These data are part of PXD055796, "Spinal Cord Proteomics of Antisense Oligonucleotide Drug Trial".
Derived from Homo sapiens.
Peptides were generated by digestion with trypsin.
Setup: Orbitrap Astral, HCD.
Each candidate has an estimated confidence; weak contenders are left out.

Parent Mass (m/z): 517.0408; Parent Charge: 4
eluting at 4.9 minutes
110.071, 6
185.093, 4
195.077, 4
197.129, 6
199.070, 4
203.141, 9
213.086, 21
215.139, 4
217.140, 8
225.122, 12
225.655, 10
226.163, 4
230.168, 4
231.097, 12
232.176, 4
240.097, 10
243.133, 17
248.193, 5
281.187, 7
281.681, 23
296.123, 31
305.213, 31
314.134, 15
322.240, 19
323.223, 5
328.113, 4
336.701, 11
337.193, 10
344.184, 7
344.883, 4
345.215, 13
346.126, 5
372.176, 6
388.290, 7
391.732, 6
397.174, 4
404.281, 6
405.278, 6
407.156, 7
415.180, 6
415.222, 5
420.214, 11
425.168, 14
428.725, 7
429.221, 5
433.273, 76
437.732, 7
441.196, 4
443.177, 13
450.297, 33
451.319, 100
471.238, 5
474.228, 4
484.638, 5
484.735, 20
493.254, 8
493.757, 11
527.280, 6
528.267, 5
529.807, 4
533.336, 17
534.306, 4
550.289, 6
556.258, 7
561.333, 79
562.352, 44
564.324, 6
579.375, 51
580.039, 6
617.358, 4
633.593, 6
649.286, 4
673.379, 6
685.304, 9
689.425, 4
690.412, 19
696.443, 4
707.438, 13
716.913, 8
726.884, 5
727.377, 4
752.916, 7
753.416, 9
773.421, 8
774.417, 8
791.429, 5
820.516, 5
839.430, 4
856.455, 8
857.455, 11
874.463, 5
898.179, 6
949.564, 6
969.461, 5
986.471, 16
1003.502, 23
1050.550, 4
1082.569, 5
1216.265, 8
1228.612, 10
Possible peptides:
#1 (+304.21)-QQPDTELEIQQK(+304.21) - confident, 99%
Molecular formula: C77[13C]14H151N19[15N]4O30
Protein match: Isoleucine--tRNA ligase, mitochondrial (IARS2, Q9NSE4)
Position in protein: 79-90
Taxon: Homo sapiens
Observed mass: 2064.134 Da
Assigned peaks: y1 (451.319), y1++ (226.163), y2 (579.375), y3 (707.438), y4 (820.516), y5 (949.564), y10++ (752.916), b1 (433.273), b2 (561.333), b4 (773.421), b5 (874.463), b6 (1003.502), y2-NH3 (562.352), y2-NH3++ (281.681), y3-H2O (689.425), y3-NH3 (690.412), b5-H2O (856.455), b6-NH3 (986.471), b8-NH3 (1228.612), a1 (405.278), a2 (533.336), PD-CO internal (185.093), PD internal (213.086), EL-CO internal (215.139), EL-H2O internal (225.122), TE internal (231.097), EL internal (243.133), PDT-H2O internal (296.123), PDT internal (314.134), DTE-H2O internal (328.113), TEL internal (344.184), DTE internal (346.126), ELE internal (372.176), PDTE internal (443.177), PDTEL internal (556.258), PDTELE internal (685.304), whole tag (305.213), y10++ isotope (753.416)